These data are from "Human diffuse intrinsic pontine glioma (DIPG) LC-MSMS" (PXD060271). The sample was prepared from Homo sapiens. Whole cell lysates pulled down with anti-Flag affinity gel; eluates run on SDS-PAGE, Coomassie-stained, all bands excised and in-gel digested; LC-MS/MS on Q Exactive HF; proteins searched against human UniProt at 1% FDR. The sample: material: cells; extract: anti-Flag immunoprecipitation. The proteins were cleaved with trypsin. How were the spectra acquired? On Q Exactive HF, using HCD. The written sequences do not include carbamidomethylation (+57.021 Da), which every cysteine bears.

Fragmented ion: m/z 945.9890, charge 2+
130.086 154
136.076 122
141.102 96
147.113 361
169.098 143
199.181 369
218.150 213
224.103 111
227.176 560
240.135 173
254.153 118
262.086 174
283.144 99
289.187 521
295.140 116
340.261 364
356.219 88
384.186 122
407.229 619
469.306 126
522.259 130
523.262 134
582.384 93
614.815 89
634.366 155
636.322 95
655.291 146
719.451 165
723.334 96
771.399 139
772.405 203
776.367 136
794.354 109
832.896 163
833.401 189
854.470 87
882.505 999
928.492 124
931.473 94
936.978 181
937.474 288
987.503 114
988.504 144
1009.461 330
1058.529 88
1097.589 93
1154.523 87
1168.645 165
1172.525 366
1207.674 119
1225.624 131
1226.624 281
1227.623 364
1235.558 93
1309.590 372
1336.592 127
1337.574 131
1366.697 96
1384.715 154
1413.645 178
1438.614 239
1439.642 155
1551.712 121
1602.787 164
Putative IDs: {"LIILEHYSQASEW[Dioxidation]AAK": 0.90}
Modified residues: dioxidation on W13 | Monoisotopic mass: 1889.9523 Da | Precursor mass error: +5.9 ppm | Bond coverage: 12 of 15
Fragment matches:
  882.505 b7
  227.176 b2
  289.187 y3
  1309.590 y11
  199.181 a2
  1172.525 y10
  340.261 b3
  147.113 y1
  1009.461 y9
  937.474 p-17^2
  1438.614 y12
  218.150 y2
  833.401 y14^2 isotope
  936.978 p-18^2
  719.451 b6
  1168.645 b10
  1602.787 b13
  832.896 y14^2
  1384.715 b12
  130.086 y1-17
  655.291 y11^2
  776.367 y13^2
  469.306 int. IILE
  136.076 immonium Y
  1551.712 y13
  794.354 y7
  1366.697 b12-18
  723.334 y6
  582.384 b5
  1097.589 b9
  356.219 int. ILE
  1154.523 y10-18